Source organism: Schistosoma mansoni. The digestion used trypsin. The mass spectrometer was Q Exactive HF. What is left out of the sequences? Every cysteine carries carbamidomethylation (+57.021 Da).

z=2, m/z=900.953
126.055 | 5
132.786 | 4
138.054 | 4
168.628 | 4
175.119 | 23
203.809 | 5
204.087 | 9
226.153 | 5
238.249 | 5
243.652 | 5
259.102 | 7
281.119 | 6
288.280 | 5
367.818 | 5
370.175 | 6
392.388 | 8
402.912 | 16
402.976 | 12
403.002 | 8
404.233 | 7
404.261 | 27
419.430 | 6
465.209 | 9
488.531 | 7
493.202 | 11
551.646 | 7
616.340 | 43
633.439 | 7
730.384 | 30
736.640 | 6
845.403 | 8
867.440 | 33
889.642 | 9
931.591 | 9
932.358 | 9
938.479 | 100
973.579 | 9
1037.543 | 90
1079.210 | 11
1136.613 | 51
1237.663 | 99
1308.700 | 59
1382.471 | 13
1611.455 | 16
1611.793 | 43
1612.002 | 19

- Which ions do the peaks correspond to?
  y8+	938.48
y11+	1237.66
y9+	1037.54
y12+	1308.70
y10+	1136.61
y5+	616.34
y7+	867.44
y6+	730.38
y3+	404.26
y1+	175.12
b5+	493.20
a5+	465.21
internal SGN	259.10

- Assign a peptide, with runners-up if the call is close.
  ASGNYATVVAHNPDTKR [99%]

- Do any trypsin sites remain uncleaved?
  Uncut after K16; total 1.

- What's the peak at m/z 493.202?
  Assignment for m/z 493.202: b5+, i.e. the first 5 residues (ASGNY), charge 1+.

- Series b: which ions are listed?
  b5.

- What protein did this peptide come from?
  Large ribosomal subunit protein uL2 (G4LY29), residues 129 to 145.